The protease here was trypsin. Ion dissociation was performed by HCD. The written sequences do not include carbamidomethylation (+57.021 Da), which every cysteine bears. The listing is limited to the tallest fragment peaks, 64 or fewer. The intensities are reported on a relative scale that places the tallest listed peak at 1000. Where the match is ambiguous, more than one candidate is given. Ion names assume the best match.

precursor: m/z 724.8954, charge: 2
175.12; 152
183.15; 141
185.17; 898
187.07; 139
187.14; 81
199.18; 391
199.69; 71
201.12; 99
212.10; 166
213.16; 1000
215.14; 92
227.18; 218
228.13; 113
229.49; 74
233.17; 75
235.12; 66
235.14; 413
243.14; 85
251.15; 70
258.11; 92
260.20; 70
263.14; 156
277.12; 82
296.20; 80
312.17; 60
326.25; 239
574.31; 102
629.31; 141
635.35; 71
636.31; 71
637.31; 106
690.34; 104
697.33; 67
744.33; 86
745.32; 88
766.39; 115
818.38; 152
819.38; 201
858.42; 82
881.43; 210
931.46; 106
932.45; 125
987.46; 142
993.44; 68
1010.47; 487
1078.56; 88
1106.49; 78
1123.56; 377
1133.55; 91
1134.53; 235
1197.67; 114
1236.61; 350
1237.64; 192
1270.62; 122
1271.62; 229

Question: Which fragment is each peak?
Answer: 260.20 = y2, 635.35 = y5, 766.39 = y6, 881.43 = y7, 1010.47 = y8, 1123.56 = y9, 213.16 = b2, 326.25 = b3, 993.44 = y8-NH3, 185.17 = a2, 199.18 = internal-II-CO, 215.14 = internal-IE-CO, 227.18 = internal-II, 243.14 = internal-IE

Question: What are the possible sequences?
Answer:
* VIIIEDMNNFLK (very high)

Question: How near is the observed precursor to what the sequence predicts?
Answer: Compared with the calculated m/z (724.8945), the error amounts to +1.2 ppm.

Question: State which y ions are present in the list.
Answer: y2, y5, y6, y7, y8 and y9.